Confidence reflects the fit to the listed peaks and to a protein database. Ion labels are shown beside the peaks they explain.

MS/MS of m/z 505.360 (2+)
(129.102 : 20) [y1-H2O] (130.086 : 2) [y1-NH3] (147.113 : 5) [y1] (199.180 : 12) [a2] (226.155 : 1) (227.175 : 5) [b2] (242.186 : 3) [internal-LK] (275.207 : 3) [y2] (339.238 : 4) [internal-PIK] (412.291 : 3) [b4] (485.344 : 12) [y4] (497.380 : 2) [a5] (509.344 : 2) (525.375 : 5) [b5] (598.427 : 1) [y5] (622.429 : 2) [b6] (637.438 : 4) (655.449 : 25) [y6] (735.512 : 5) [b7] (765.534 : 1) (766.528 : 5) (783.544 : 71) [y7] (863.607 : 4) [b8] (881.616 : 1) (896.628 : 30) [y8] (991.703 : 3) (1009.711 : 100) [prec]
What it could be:
1. ILKGIPIKK, probability 0.99
Mods: none | Formula: C49H92N12O10 | Calculated monoisotopic mass: 1008.7059 Da | Bond coverage: 8 of 8 | Organism: Homo sapiens | Measured neutral mass: 1008.705 Da

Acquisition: The specimen is from Homo sapiens. Immunopeptidomics of the Jurkat T-cell leukemia line, in which HLA class I peptides were isolated after cell lysis with different detergents at concentrations above or below their critical micelle concentration. The data serve to test a computational pipeline that refines peptide-spectrum assignment using the HLA allele binding specificities of the cell line. Digestion enzyme: none used. The experiment used Orbitrap Fusion Lumos as its mass spectrometer.